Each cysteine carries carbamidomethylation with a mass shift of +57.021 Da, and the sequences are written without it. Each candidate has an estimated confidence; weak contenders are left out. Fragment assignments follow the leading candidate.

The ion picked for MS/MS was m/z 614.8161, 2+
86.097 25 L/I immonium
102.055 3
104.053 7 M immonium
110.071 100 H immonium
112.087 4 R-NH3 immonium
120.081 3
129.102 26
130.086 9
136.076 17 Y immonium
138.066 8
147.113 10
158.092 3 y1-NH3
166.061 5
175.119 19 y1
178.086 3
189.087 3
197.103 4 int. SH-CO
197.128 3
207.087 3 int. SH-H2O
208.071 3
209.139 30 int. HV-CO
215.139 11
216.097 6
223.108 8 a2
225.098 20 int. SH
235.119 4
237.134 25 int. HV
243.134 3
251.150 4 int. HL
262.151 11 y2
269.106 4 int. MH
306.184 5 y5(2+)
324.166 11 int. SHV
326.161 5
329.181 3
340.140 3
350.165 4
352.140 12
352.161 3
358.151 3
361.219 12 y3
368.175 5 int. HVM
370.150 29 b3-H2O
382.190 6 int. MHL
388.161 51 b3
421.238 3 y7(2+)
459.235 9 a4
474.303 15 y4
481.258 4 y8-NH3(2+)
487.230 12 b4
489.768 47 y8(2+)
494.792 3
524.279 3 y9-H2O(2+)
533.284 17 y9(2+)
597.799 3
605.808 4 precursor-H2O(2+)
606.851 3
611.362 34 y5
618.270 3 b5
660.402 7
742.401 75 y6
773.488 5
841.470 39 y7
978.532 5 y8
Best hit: YSHVMHLVSR
How sure: 0.99
Formula: C54H85N17O14S | Precursor mass error: -0.5 ppm | Explained intensity: 81% | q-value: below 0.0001 | Protein's organism: Aliivibrio salmonicida | Measured neutral mass: 1227.618 Da | Residues whose order the peaks leave open: none

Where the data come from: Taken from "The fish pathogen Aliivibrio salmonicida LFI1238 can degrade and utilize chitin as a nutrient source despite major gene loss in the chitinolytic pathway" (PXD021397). The sample under study is from Aliivibrio salmonicida LFI1238. Sample details: strain: LFI1238; medium: minimal medium with 1% beta-chitin as sole carbon source; time: mid-exponential phase. The proteins had been digested by trypsin. Spectra were recorded on Q Exactive using HCD fragmentation.